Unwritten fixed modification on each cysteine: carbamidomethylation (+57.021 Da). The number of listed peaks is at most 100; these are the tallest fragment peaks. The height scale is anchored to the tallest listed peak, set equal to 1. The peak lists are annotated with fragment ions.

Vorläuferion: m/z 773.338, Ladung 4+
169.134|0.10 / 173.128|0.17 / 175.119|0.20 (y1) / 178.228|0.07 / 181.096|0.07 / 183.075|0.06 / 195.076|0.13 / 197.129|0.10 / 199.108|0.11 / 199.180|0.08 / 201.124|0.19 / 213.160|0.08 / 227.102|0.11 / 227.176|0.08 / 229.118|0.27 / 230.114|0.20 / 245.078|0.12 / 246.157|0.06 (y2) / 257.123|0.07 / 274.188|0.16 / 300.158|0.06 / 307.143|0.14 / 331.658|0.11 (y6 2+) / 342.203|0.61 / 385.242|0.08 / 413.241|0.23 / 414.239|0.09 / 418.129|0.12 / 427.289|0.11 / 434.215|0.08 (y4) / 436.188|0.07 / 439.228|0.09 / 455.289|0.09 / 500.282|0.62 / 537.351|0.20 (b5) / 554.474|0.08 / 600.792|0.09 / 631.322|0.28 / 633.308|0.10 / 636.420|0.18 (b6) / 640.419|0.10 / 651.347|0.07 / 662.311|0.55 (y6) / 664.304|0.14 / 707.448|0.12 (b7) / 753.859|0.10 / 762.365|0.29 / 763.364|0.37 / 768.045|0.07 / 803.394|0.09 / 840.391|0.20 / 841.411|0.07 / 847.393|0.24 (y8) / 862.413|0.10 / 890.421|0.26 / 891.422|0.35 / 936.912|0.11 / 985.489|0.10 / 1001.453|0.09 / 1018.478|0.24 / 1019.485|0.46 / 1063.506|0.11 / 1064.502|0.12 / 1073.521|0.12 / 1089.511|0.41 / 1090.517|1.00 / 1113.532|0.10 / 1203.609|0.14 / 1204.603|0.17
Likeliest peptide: GRIPIVAQNS(+79.97)EEES(+79.97)PLS(+79.97)PVGQPMGMAR, 80%

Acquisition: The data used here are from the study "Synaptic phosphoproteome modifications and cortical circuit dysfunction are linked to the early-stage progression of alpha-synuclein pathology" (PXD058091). Sample source (organism): Mus musculus. Conditions of this sample: strain: C57; material: sensorimotor cortex homogenate; treatment: monomeric alpha-synuclein (control); time: 3 months post-injection; extract: phosphopeptide enrichment (PolyMAC). Protease: trypsin. Acquisition details: instrument Orbitrap Fusion Lumos, fragmentation HCD.